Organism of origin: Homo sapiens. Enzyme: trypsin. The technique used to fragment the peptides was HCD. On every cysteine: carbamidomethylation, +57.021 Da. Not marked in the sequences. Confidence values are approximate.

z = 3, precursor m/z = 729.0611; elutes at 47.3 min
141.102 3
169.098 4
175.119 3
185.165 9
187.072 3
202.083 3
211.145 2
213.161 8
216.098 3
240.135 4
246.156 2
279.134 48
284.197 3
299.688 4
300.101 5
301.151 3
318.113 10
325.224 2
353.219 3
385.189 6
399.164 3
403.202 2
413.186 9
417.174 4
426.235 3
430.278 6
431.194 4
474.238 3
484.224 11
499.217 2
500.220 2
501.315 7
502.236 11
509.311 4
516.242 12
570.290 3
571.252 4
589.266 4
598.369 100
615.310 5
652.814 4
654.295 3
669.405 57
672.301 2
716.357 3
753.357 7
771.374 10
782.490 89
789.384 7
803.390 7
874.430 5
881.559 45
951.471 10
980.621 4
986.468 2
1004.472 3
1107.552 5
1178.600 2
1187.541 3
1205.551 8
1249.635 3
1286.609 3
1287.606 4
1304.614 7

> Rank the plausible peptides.
1) EGMLASTVSQSNVVIAPAAIAR (0.99)

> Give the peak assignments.
  141.102 int(AP-CO)
  169.098 int(AP)
  175.119 y(1)
  185.165 int(VI-CO)
  187.072 b(2)
  202.083 int(SN)
  213.161 int(VI)
  216.098 int(SQ)
  240.135 int(APA)
  246.156 y(2)
  284.197 int(VIA)
  299.688 y(6)++
  300.101 b(3)-H2O
  301.151 int(SNV)
  318.113 b(3)
  353.219 int(IAPA)
  403.202 a(4)
  413.186 b(4)-H2O
  417.174 int(SQSN)
  430.278 y(4)
  431.194 b(4)
  474.238 a(5)
  484.224 b(5)-H2O
  501.315 y(5)
  502.236 b(5)
  571.252 b(6)-H2O
  589.266 b(6)
  598.369 y(6)
  669.405 y(7)
  672.301 b(7)-H2O
  771.374 b(8)-H2O
  782.490 y(8)
  789.384 b(8)
  881.559 y(9)
  980.621 y(10)
  986.468 b(10)-H2O
  1004.472 b(10)
  1187.541 b(12)-H2O
  1205.551 b(12)
  1286.609 b(13)-H2O
  1287.606 b(13)-H2O 13C
  1304.614 b(13)

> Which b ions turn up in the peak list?
b2, b3, b4, b5, b6, b8, b10, b12 and b13.

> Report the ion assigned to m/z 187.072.
The signal at m/z 187.072 corresponds to b(2), namely the first 2 residues (EG), charge 1+.